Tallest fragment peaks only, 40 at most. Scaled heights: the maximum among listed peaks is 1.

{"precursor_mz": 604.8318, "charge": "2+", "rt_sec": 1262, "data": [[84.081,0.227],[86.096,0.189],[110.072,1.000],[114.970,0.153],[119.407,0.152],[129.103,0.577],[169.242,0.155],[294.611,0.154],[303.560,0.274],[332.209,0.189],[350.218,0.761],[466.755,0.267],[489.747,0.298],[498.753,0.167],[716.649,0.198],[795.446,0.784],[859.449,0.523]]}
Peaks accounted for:
86.096 imm(L/I)
110.072 imm(H)
332.209 b3-H2O
350.218 b3
466.755 y8-CH4SO++
498.753 y8++
795.446 y7-CH4SO
859.449 y7
Peptide: LVHPALQQM[Oxidation]R
Certainty: 0.60
Not ruled out: none
Observed mass: 1207.649 Da

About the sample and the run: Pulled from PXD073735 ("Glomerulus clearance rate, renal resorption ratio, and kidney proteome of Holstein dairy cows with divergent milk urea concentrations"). Sample source (organism): Bos taurus. Experimental condition: strain: German Holstein; material: kidney cortex and medulla; medium: total mixed ration, 15% crude protein. The proteins were cleaved with trypsin. MS used: Q Exactive HF.